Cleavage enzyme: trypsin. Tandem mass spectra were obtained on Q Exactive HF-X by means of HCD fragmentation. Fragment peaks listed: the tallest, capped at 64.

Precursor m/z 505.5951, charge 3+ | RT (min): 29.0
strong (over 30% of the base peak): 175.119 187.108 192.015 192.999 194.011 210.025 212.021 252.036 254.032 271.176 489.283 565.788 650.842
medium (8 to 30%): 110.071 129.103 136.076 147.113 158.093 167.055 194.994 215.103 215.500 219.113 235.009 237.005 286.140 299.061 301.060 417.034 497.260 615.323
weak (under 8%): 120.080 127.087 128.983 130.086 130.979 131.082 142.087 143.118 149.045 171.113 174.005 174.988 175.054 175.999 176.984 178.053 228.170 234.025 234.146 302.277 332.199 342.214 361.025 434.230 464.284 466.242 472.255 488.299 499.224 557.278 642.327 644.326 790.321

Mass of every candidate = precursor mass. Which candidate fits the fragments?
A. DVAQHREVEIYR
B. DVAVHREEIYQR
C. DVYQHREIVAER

Answer B: DVAVHREEIYQR. b and y ions matched in the spectrum: 5 for A, 8 for B and 3 for C.

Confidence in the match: very high, 99%
Peak assignments: 175.119 = y(1) +R | 466.242 = y(3) +YQ | 497.260 = y(7)++ | 565.788 = y(8)++ +H | 615.323 = y(9)++ +V | 650.842 = y(10)++ +A | 434.230 = y(10)+++ | 215.103 = b(2) +DV | 286.140 = b(3) +A | 158.093 = y(1)-NH3 | 557.278 = y(8)-NH3++ | 642.327 = y(10)-NH3++ | 187.108 = a(2) | 110.071 = imm H | 136.076 = imm Y